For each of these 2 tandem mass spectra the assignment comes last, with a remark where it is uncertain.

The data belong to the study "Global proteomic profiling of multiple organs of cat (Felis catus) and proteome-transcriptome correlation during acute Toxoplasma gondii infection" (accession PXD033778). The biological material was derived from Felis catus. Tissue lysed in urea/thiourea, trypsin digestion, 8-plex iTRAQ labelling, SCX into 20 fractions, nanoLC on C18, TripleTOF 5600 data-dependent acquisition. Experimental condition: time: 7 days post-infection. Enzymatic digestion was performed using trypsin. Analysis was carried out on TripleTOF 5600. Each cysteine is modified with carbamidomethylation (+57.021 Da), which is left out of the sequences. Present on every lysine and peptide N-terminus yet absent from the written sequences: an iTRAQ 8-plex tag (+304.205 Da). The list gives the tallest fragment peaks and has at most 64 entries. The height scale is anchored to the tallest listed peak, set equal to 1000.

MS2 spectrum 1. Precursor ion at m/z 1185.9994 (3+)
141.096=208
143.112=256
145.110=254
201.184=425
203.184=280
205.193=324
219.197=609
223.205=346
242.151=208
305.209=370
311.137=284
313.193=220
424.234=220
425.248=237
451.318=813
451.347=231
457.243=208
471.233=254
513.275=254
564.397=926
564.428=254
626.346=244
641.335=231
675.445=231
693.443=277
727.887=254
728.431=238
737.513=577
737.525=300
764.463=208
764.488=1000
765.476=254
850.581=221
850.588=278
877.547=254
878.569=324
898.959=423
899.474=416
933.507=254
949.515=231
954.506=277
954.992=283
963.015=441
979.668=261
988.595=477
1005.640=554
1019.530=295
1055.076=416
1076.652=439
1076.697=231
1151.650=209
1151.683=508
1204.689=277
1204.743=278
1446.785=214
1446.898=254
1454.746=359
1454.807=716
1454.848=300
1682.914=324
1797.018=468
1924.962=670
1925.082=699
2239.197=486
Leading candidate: KLEGDSTDLNDQIAELQAQIAELK via the M+1 peak
Certainty: favoured, 80%
Close rivals: KLEGDSTDLN[Deamidated]DQIAELQAQIAELK, outside chance, 15%
Either deamidation, or the instrument picked a heavier isotope.
Organism: Felis catus
Explained peaks, taking the likeliest candidate: y4 at 764.49, y2 at 564.40, y1 at 451.32, b8 at 1454.81, b1 at 737.51, y6 at 1005.64, b5 at 1151.68, y6-NH3 at 988.60, b12^2 at 963.02, y7 at 1076.65, b14^2 at 1055.08, b13^2 at 1019.53, b2 at 850.59, y8 at 1204.74, y3 at 693.44, b12-NH3^2 at 954.51, b8^2 at 727.89, y3-H2O at 675.45

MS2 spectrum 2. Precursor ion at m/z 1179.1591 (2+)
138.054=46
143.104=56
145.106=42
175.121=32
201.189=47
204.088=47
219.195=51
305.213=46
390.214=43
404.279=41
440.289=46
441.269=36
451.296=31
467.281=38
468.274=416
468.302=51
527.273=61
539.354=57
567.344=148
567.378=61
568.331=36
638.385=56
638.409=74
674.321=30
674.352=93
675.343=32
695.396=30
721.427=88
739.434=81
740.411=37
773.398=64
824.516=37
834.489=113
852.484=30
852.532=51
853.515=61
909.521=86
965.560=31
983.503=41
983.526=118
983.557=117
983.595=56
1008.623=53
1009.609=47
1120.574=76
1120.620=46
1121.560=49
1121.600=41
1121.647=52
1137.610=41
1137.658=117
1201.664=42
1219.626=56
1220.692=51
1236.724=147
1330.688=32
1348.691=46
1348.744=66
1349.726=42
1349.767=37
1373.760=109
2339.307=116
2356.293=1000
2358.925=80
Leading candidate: YVATLGVEVHPLVFHTNR via the M+1 peak
Certainty: secure, 99%
Organism: Felis catus
Explained peaks: b1 at 468.27, b2 at 567.34, b9 at 1236.72, y8 at 983.56, b8 at 1137.66, b5-H2O at 834.49, b10 at 1373.76, y5 at 674.35, b4-H2O at 721.43, b6 at 909.52, b4 at 739.43, y6 at 773.40, y4 at 527.27, a2 at 539.35, b3 at 638.39, b7 at 1008.62, b5 at 852.53, whole tag at 305.21, a1 at 440.29, y9 at 1120.62, y11 at 1348.69, y3 at 390.21, y10-H2O at 1201.66, y11-H2O at 1330.69, y1 at 175.12, int(PLVFHT) at 695.40